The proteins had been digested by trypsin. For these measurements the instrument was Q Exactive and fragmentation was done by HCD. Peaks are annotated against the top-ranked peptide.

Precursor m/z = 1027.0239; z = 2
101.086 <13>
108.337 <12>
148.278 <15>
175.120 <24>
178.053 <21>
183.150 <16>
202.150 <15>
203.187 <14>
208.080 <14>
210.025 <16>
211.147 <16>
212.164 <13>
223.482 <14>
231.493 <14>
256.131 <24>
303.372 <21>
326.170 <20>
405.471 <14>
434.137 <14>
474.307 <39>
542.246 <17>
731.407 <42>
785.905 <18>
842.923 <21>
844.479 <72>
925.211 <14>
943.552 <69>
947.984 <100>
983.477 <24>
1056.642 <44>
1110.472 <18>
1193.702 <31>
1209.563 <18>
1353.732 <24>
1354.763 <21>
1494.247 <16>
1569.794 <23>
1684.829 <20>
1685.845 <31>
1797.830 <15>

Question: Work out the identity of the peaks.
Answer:
y1 +R 175.120
y4 +VLS 474.307
y7 +AAD 731.407
y8 +L 844.479
y9 +V 943.552
y10 +L 1056.642
y11 +H 1193.702
y12 +C[Carbamidomethyl] 1353.732
y14 +SE 1569.794
y15 +D 1684.829
y15++ 842.923
y17++ +PI 947.984
b3 +SAP 256.131
b10 1110.472
b11 +V 1209.563
int. PID 326.170
int. PIDSE 542.246
y15 isotope 1685.845

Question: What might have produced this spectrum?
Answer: SAPIDSEC[Carbamidomethyl]HLVLAADVLSR (confident)

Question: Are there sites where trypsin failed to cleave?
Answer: Zero.

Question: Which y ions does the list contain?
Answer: y1, y4, y7, y8, y9, y10, y11, y12, y14, y15 and y17.

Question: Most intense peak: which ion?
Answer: The ion at m/z 947.984 is y17++, corresponding to the last 17 residues (PIDSECHLVLAADVLSR), charge 2+.